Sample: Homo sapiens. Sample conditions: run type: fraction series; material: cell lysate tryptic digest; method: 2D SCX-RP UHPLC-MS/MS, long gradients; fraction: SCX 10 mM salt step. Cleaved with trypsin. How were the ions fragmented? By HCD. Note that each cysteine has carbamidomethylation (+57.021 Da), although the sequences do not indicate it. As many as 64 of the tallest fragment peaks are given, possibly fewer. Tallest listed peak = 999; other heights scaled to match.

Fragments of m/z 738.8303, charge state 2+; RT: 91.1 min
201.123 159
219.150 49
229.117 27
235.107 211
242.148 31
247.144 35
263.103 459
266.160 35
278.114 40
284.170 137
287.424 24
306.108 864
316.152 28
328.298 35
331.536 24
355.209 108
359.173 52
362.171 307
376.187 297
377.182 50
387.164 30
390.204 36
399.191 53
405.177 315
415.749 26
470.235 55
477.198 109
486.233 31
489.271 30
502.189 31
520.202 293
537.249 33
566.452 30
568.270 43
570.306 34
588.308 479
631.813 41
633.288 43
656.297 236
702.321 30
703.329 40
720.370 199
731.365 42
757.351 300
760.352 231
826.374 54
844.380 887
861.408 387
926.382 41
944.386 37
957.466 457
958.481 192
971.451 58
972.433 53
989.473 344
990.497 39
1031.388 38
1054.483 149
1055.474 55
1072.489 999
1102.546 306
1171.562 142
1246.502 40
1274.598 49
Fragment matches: {"201.123": "int. LS", "219.150": "int. FV-CO", "229.117": "int. DL", "247.144": "int. FV", "266.160": "y(2)-H2O", "278.114": "a(2)", "284.170": "y(2)", "306.108": "b(2)", "316.152": "int. DLS", "355.209": "y(3)", "362.171": "int. FVD", "377.182": "a(3)", "387.164": "b(3)-H2O", "405.177": "b(3)", "470.235": "y(4)", "502.189": "b(4)-H2O", "520.202": "b(4)", "633.288": "b(5)", "656.297": "y(6)", "757.351": "y(7)", "826.374": "y(8)-H2O", "844.380": "y(8)", "957.466": "y(9)", "1054.483": "y(10)-H2O", "1055.474": "y(10)-NH3", "1072.489": "y(10)", "1171.562": "y(11)"}
What it could be:
#1 (carb)-DFVDLSTGEDAHK (very strong, 99%)
Modified residues: carbamylation on the N-terminus | Molecular formula: C62H93N17O25 | Matched intensity: 58% | From protein: Translation initiation factor eIF2 assembly protein (CDC123, O75794) | Position in protein: 309-321 | Species: Homo sapiens | Observed mass: 1475.646 Da